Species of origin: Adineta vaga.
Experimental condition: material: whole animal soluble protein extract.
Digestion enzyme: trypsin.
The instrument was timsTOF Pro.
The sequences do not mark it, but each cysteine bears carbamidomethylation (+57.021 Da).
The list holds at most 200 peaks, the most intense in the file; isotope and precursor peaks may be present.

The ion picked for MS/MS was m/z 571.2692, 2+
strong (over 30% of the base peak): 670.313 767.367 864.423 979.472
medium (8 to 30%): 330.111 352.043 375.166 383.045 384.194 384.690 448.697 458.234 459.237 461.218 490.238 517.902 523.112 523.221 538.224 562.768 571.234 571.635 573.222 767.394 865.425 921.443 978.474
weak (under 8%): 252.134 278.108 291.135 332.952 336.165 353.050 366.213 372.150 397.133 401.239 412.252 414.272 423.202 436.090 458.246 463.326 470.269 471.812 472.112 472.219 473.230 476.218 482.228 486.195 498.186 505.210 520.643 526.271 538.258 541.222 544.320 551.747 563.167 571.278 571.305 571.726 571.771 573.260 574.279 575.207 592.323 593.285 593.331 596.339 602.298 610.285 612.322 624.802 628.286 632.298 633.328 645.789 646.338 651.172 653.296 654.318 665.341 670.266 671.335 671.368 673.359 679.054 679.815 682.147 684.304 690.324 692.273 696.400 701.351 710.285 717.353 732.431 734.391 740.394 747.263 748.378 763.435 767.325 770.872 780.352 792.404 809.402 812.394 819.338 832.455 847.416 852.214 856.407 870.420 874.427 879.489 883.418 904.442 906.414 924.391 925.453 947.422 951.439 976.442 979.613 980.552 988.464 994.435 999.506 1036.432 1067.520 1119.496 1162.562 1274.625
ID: YGGPPPDGPER
ID confidence: 0.99
Formula: C50H72N14O17
Matched intensity: 36%
Bonds covered: 7 of 10
Ion assignments: 767.37 = y7, 864.42 = y8, 670.31 = y6, 921.44 = y9, 461.22 = y9++, 384.19 = y7++, 978.47 = y10, 865.43 = y8 M+1, 458.23 = y4, 375.17 = b4, 252.13 = int. GPP, 472.22 = b5, 684.30 = b7, 278.11 = b3, 573.26 = y5, 653.30 = y6-NH3